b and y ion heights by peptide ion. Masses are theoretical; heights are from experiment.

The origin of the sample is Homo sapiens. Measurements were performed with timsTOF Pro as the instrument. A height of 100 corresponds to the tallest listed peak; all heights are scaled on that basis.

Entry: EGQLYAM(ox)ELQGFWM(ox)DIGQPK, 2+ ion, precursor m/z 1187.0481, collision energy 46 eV
244.166	82	y2
372.224	31	y3
428.214	100	b4
429.246	91	y4
542.330	53	y5
591.277	60	b5
657.357	80	y6
662.314	35	b6
804.392	49	y7
809.350	34	b7
990.471	78	y8
1137.540	39	y9
1179.535	11	b10
1194.561	33	y10
1236.557	48	b11
1322.620	27	y11
1383.625	64	b12

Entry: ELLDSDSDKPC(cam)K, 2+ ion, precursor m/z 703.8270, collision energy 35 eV
243.134	57	b2
307.143	69	y2
356.218	31	b3
404.196	100	y3
471.245	52	b4
532.291	50	y4
558.277	54	b5
647.318	19	y5
673.304	22	b6
734.350	33	y6
849.377	34	y7
875.363	22	b8
936.409	18	y8
1051.436	79	y9
1164.520	29	y10

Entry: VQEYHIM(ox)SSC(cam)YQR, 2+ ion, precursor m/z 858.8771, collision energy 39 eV
228.134	100	b2
357.177	48	b3
626.271	78	y4
917.419	67	b7
947.371	71	y7
1060.455	57	y8
1197.514	72	y9

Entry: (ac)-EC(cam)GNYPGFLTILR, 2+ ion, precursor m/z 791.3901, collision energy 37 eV
288.203	15	y2
332.091	47	b2
389.113	24	b3
401.287	26	y3
502.335	34	y4
503.155	51	b4
615.419	4	y5
666.219	31	b5
762.487	9	y6
819.509	19	y7
820.293	11	b7
916.561	100	y8
967.361	15	b8
1079.625	19	y9
1193.668	8	y10
1250.689	30	y11

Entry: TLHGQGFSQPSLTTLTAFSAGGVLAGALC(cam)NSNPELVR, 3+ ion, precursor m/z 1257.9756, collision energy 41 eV
274.187	97	y2
387.271	32	y3
594.299	20	b6
613.367	100	y5
665.333	21	y12++
700.851	69	y13++
727.410	34	y6
741.368	47	b7
806.927	46	y15++
814.442	33	y7
870.949	52	b17++
928.485	58	y8
942.983	29	y19++
944.484	35	b18++
956.458	54	b9
988.000	41	b19++
1023.518	34	b20++
1052.029	15	b21++
1052.036	63	y21++
1080.540	34	b22++
1088.515	16	y9
1130.074	51	b23++
1186.616	9	b24++
1201.599	34	y10
1222.134	64	b25++
1250.645	7	b26++
1253.627	44	b12
1260.150	24	y25++
1272.636	8	y11
1286.164	59	b27++
1329.658	8	y12
1342.706	29	b28++
1400.695	30	y13
1422.721	16	b29++
1513.779	24	y14
1580.280	24	b32++